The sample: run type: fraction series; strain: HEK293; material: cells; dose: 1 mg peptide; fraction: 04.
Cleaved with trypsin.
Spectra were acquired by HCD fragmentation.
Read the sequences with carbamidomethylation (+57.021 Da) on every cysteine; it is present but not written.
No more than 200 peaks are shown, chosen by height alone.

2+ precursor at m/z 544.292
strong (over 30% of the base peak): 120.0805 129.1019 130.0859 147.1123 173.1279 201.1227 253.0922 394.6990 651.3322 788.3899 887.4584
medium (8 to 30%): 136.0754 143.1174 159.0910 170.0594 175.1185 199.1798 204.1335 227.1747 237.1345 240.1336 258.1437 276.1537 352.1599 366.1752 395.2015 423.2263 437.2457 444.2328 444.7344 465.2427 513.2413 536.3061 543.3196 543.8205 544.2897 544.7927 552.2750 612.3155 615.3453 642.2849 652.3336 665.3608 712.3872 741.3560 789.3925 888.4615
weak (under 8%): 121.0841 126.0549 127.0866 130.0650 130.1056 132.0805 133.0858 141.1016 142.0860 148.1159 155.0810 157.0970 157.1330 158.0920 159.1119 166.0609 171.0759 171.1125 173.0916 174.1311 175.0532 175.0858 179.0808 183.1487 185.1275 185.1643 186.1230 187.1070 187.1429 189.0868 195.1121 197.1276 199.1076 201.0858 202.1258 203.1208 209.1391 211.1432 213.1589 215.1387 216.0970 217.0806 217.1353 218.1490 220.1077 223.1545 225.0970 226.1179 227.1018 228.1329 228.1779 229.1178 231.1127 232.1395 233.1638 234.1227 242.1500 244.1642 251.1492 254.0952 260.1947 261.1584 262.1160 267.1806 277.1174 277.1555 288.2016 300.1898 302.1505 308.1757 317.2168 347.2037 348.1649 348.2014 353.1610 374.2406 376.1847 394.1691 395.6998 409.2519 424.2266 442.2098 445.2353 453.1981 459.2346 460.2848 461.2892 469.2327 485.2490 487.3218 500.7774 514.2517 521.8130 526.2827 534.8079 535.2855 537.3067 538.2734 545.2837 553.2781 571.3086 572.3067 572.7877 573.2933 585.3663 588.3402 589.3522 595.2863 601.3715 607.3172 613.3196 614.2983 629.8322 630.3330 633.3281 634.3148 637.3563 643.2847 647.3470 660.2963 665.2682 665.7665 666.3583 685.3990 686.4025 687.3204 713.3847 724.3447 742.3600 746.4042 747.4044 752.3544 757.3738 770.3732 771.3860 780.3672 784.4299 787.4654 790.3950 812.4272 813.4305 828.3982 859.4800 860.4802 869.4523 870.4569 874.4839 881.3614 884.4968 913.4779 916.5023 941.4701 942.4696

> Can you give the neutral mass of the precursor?
Mass (neutral) 1086.569 Da, computed as (m/z − 1.00728) × 2.

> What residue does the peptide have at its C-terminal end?
Lysine, K.

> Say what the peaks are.
120.0805 -> immonium F | 121.0841 -> immonium F 13C | 129.1019 -> y1-H2O | 130.0859 -> y1-NH3 | 130.1056 -> y1-H2O 13C | 147.1123 -> y1 | 148.1159 -> y1 13C | 173.1279 -> a2 | 174.1311 -> a2 13C | 185.1643 -> internal-LV-CO | 201.1227 -> b2 | 202.1258 -> b2 13C | 209.1391 -> internal-VH-CO | 213.1589 -> internal-LV | 225.0970 -> internal-HD-CO | 229.1178 -> internal-DL | 233.1638 -> internal-LF-CO | 237.1345 -> internal-VH | 253.0922 -> internal-HD | 254.0952 -> internal-HD 13C | 258.1437 -> y2-H2O | 261.1584 -> internal-LF | 276.1537 -> y2 | 277.1174 -> internal-FQ[Deamidated] | 277.1555 -> y2 13C | 300.1898 -> b3 | 352.1599 -> internal-VHD | 353.1610 -> internal-VHD 13C | 366.1752 -> internal-HDL | 376.1847 -> internal-DLF | 394.6990 -> y6 2+ | 395.2015 -> y6 2+ 13C | 395.6998 -> y6 2+ 13C2 | 409.2519 -> a4 | 423.2263 -> y3 | 424.2266 -> y3 13C | 437.2457 -> b4 | 444.2328 -> y7 2+ | 444.7344 -> y7 2+ 13C | 445.2353 -> y7 2+ 13C2 | 465.2427 -> internal-LVHD | 500.7774 -> y8 2+ | 513.2413 -> internal-HDLF | 535.2855 -> precursor-H2O 2+ | 536.3061 -> y4 | 537.3067 -> y4 13C | 544.2897 -> precursor 2+ | 544.7927 -> precursor 2+ 13C | 552.2750 -> b5 | 553.2781 -> b5 13C | 633.3281 -> y5-H2O | 647.3470 -> b6-H2O | 651.3322 -> y5 | 652.3336 -> y5 13C | 665.3608 -> b6 | 666.3583 -> b6 13C | 770.3732 -> y6-H2O | 784.4299 -> a7 | 788.3899 -> y6 | 789.3925 -> y6 13C | 790.3950 -> y6 13C2 | 812.4272 -> b7 | 813.4305 -> b7 13C | 869.4523 -> y7-H2O | 870.4569 -> y7-H2O 13C | 887.4584 -> y7 | 888.4615 -> y7 13C | 913.4779 -> a8 | 941.4701 -> b8 | 942.4696 -> b8 13C

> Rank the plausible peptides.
{"SLVHDLFQ[Deamidated]K": "99%"}

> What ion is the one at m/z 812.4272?
m/z 812.4272 is b7: the first 7 residues (SLVHDLF), charge 1+.

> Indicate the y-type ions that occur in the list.
y1, y2, y3, y4, y5, y6, y7 and y8.

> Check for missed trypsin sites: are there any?
None were missed.